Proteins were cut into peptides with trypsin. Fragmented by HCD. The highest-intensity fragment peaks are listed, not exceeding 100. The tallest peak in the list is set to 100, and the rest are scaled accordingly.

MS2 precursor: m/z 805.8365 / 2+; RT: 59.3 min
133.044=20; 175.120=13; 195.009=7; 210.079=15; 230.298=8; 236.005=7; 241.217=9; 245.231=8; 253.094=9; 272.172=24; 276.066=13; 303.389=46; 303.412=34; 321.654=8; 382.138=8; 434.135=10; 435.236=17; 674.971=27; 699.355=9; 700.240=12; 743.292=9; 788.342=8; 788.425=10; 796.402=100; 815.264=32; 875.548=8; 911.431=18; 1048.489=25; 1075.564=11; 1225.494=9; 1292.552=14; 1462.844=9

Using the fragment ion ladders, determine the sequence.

Neutral mass 1609.658 Da (precursor m/z 805.8365, 2+).

y-ion ladder, read starting at the C-terminus, from H2O plus a proton (19.018):
y1 175.120: +156.102 = R
y2 272.172: +97.052 = P
y3 435.236: +163.064 = Y
y5 699.355: +264.119 = a gap that could be T + Y
y6 796.402: +97.047 = P
y7 911.431: +115.029 = D
y8 1048.489: +137.058 = H
y10 1292.552: +244.063 = a gap that could be D + E
Spacing between the final y ion and MH+: 318.11 = residues not identified by this step

b fragments, read from the N-terminus, starting with one proton (1.007):
b 434.135: +433.128 = residues not identified by this step
b 700.240: +266.105 = a gap that could be E + H
b 815.264: +115.024 = D

b 434.135 plus y 1292.552 differs from the neutral mass plus two protons by 115.01 = D
b 434.135 plus y 1048.489 differs from the neutral mass plus two protons by 129.05 = E

From these steps alone: [gap 318.11]DEHDP[gap 264.119]YPR.

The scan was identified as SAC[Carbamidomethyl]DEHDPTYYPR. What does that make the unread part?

SAC[Carbamidomethyl] accounts for the 318.11 gap (calc. 318.100).
TY accounts for the 264.119 gap (calc. 264.111).
Whole peptide: calculated 1609.647 Da, measured 1609.658.

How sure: 0.99
Annotated peaks: imm(C(cam)) (133.044) | y1 (175.120) | int. HD (253.094) | y2 (272.172) | int. C[Carbamidomethyl]D (276.066) | int. DEH (382.138) | b4 (434.135) | y3 (435.236) | y5 (699.355) | b6 (700.240) | y6 (796.402) | b7 (815.264) | y7 (911.431) | y8 (1048.489) | y10 (1292.552)